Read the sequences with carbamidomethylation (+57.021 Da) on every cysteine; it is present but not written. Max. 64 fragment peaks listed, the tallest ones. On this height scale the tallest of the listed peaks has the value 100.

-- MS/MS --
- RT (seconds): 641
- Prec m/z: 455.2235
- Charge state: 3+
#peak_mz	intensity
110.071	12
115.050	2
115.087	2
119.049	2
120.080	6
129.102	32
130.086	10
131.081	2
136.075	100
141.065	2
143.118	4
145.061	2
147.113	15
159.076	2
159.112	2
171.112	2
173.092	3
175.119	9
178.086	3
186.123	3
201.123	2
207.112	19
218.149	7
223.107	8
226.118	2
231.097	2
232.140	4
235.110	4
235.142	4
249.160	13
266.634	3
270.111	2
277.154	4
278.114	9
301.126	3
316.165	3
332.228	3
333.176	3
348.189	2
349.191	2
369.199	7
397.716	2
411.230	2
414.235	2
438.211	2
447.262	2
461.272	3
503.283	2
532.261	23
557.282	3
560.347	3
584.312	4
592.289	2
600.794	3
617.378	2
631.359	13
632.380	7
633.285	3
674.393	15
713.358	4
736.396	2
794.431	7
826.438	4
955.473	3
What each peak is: 110.071 imm H, 129.102 y1-H2O, 130.086 y1-NH3, 131.081 internal GT-CO, 136.075 imm Y, 141.065 internal GT-H2O, 145.061 internal SG, 147.113 y1, 159.076 internal GT, 186.123 internal GK, 223.107 a2, 231.097 internal TE, 332.228 y3, 438.211 internal HDGK, 557.282 y10²⁺, 584.312 y5, 600.794 y11²⁺, 633.285 b6-H2O, 713.358 y6, 826.438 y7, 955.473 y8
Putative peptide: YSGTELEHDGKK
Estimated probability: 99%
Mods: none
Formula: C58H90N16O22
Theoretical neutral mass: 1362.6416 Da
Precursor mass error: +5.2 ppm
Backbone bonds with an ion: 8 of 11
Stretches of unproven order: G3-T4, H8-D9, G10-K11

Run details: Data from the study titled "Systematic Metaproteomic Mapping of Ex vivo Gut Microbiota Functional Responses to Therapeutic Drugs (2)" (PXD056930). Sample details: organism: human gut metagenome; material: feces (ex vivo cultured gut microbiota). The proteins were cleaved with trypsin. The fragmentation method was HCD, and the measurements were made on Orbitrap Exploris 480.